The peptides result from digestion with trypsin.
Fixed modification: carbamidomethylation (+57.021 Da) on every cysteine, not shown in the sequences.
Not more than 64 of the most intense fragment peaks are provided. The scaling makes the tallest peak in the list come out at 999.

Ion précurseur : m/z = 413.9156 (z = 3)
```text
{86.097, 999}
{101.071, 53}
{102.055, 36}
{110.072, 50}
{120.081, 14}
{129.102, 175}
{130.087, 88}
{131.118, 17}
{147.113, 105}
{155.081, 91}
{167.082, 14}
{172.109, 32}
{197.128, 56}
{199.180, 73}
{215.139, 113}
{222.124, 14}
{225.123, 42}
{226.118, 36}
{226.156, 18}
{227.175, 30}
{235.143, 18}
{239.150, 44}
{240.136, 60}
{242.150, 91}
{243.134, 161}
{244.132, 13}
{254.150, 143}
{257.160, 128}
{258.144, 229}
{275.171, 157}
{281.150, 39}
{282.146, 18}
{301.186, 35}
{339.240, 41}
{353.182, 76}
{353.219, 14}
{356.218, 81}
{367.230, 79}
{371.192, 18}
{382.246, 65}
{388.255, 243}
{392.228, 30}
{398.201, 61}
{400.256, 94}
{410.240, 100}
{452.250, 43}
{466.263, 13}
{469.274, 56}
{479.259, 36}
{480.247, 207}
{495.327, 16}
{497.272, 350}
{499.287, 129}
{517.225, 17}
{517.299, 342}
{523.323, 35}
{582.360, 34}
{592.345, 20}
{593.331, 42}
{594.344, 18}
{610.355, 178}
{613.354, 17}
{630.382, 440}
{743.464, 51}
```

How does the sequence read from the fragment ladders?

The precursor m/z of 413.9156 at charge 3+ translates to a neutral mass of 1238.725 Da.

From a start of water plus a proton (19.018), the y ions read from the C-terminal end:
y1 147.113: +128.095 = K
y2 275.171: +128.058 = Q
y3 388.255: +113.084 = L/I
y4 517.299: +129.044 = E
y5 630.382: +113.083 = L/I
y6 743.464: +113.082 = L/I
Subtracting the last y ion from MH+: 496.27 = unidentified residues

In the b series, reading runs from the N-terminus and begins at a proton (1.007):
b2 244.132: +243.125 = a gap that may be D + K, or R + S (this step gives no order)
b4 398.201: +154.069 = a gap that may be G + P (this step gives no order)
b5 497.272: +99.071 = V
b6 610.355: +113.083 = L/I

Reading, N- to C-terminus: {243.125}{154.069}VLLELQK (unresolved stretches are given as masses). Leu and Ile weigh the same, so both are written L.

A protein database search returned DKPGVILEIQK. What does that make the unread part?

Gap 243.125 -> DK (243.122)
Gap 154.069 -> PG (154.074)
Total: 1238.723 Da calculated, 1238.725 Da from the precursor.

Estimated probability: 0.99
Assignments:
L/I immonium	86.097
Q immonium	101.071
E immonium	102.055
y1-H2O	129.102
y1-NH3	130.087
y1	147.113
internal-PG	155.081
internal-IL-CO	199.180
internal-LE-CO	215.139
internal-LE-H2O	225.123
b2-H2O	226.118
internal-KP	226.156
internal-IL	227.175
b5-H2O^2	240.136
internal-IQ	242.150
internal-LE	243.134
b2	244.132
internal-PGV	254.150
y2-H2O	257.160
y2-NH3	258.144
y2	275.171
internal-EIQ-H2O	353.182
b7-H2O^2	353.219
internal-ILE	356.218
internal-PGVI	367.230
internal-EIQ	371.192
internal-KPGV	382.246
y3	388.255
b4	398.201
a5	469.274
b5-H2O	479.259
b5-NH3	480.247
b5	497.272
y4-H2O	499.287
y4	517.299
a6	582.360
b6-H2O	592.345
b6-NH3	593.331
b6	610.355
y5-NH3	613.354
y5	630.382
y6	743.464